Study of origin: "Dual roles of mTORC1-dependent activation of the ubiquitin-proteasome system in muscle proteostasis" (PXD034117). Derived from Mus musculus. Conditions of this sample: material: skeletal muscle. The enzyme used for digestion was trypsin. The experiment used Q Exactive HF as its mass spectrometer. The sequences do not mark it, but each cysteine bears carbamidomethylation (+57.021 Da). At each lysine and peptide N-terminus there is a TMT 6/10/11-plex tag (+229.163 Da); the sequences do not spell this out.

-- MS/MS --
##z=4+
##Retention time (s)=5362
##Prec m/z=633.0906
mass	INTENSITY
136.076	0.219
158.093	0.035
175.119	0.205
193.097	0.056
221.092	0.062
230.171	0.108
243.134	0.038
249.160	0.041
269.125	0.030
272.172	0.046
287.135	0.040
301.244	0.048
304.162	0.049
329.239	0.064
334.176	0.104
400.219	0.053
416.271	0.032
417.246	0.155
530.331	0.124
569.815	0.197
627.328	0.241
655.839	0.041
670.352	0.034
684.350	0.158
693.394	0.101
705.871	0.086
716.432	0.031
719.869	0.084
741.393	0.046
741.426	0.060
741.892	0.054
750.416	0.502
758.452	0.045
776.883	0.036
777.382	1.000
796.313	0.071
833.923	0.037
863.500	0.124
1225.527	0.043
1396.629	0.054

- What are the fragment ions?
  {"175.119": "y1", "304.162": "y2", "417.246": "y3", "530.331": "y4", "693.394": "y5", "750.416": "y6", "863.500": "y7", "329.239": "b1", "416.271": "b2", "758.452": "b4", "569.815": "b8 2+", "627.328": "b9 2+", "655.839": "b10 2+", "684.350": "b11 2+", "719.869": "b12 2+", "777.382": "b13 2+", "833.923": "b14 2+", "158.093": "y1-NH3", "287.135": "y2-NH3", "400.219": "y3-NH3", "741.426": "b4-NH3", "301.244": "a1", "193.097": "int(GY-CO)", "221.092": "int(GY)", "243.134": "int(LE)", "334.176": "int(LGY)", "136.076": "Imm-Y", "230.171": "intact tag"}

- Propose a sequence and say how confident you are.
  1) VSWRPPADDGGADILGYILER - 99%

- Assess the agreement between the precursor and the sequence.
  We calculate m/z 633.0879, so the error is +4.2 ppm.

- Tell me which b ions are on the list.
  b1, b2, b4, b8, b9, b10, b11, b12, b13 and b14.